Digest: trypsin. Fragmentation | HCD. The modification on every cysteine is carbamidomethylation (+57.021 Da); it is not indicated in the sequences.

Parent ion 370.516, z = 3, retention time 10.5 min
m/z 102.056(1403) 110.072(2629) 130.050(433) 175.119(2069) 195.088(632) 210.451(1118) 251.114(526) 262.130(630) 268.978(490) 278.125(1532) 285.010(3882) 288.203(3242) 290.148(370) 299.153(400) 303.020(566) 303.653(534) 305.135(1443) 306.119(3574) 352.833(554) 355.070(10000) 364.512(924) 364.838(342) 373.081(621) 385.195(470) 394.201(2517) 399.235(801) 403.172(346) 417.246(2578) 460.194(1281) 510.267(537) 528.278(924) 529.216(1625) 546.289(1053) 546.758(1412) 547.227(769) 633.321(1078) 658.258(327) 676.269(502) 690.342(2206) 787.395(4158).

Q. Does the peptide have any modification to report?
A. None.

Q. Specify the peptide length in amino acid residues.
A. Residue count: 10.

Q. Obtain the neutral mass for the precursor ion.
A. 1108.526 Da, where the mass equals 3 times (m/z − 1.00728).

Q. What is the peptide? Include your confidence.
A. QGHPGSEELR (very strong, 99%)

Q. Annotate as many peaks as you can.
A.
* 175.119 = y1+
* 288.203 = y2+
* 417.246 = y3+
* 546.289 = y4+
* 633.321 = y5+
* 690.342 = y6+
* 787.395 = y7+
* 394.201 = y7++
* 399.235 = y3-H2O+
* 528.278 = y4-H2O+
* 385.195 = y7-H2O++
* 305.135 = b3-H2O+
* 306.119 = b3-NH3+
* 403.172 = b4-NH3+
* 460.194 = b5-NH3+
* 547.227 = b6-NH3+
* 676.269 = b7-NH3+
* 364.512 = parent-H2O+++
* 364.838 = parent-NH3+++
* 195.088 = internal GH
* 102.056 = imm(E)
* 110.072 = imm(H)

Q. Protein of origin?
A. Zinc finger protein 142 (ZNF142, P52746), residues 364 to 373.

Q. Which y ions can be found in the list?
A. y1, y2, y3, y4, y5, y6 and y7.

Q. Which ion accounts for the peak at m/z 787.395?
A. Ion: y7+. m/z: 787.395. Corresponds to the last 7 residues (PGSEELR), charge 1+.

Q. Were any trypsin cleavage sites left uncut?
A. No, none.